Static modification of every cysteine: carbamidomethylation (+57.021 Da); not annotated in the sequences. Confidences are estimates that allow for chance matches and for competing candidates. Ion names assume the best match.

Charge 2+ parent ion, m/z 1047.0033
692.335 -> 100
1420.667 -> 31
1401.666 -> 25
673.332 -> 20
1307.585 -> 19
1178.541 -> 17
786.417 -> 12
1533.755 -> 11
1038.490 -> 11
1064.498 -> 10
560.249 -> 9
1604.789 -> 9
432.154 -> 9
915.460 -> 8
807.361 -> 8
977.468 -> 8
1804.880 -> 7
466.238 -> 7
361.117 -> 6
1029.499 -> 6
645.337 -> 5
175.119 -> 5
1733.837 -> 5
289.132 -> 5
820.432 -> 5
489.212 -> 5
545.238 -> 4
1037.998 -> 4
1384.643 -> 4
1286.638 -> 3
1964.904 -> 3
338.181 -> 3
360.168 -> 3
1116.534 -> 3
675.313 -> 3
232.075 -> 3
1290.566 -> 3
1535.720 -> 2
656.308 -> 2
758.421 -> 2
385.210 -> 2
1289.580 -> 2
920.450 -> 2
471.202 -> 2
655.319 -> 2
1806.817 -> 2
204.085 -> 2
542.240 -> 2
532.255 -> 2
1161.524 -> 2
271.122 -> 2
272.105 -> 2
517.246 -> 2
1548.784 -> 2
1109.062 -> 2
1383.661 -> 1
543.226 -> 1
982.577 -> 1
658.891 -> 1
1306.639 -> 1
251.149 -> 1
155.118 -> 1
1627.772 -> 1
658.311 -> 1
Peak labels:
y1 +R: 175.119
y2 +Y: 338.181
y3 +Q: 466.238
y5 +PE: 692.335
y6 +D: 807.361
y7 +L: 920.450
y8 +G: 977.468
y9 +S: 1064.498
y10 +N: 1178.541
y11 +E: 1307.585
y12 +L: 1420.667
y13 +I: 1533.755
y14 +A: 1604.789
y15 +E: 1733.837
y16 +A: 1804.880
y17 +C: 1964.904
b2 +KC: 289.132
b3 +A: 360.168
b4 +E: 489.212
b5 +A: 560.249
b6 +I: 673.332
b7 +L: 786.417
b8 +E: 915.460
b9 +N: 1029.499
b10 +S: 1116.534
b12 +GL: 1286.638
b13 +D: 1401.666
b15 +PE: 1627.772
y5-NH3: 675.313
y10-NH3: 1161.524
y11-H2O: 1289.580
y11-NH3: 1290.566
b2-H2O: 271.122
b2-NH3: 272.105
b4-H2O: 471.202
b5-H2O: 542.240
b5-NH3: 543.226
b6-H2O: 655.319
b6-NH3: 656.308
b13-H2O: 1383.661
b13-NH3: 1384.643
a5: 532.255
a6: 645.337
a7: 758.421
p-H2O 2+: 1037.998
p-NH3 2+: 1038.490
internal-CA: 232.075
internal-CAE: 361.117
internal-AEAI: 385.210
internal-CAEA: 432.154
Suggested sequence: KCAEAILENSGLDPEQYR
Confidence: 99%
Calculated mass: 2091.9895 Da
Explained intensity: 94%
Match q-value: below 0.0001
Precursor neutral mass: 2091.992 Da
Residues whose order the peaks leave open: P14-E15

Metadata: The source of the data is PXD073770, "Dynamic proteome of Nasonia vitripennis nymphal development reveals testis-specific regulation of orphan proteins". The biological source of the sample is Nasonia vitripennis. The digesting enzyme was trypsin. Recorded on Q Exactive HF.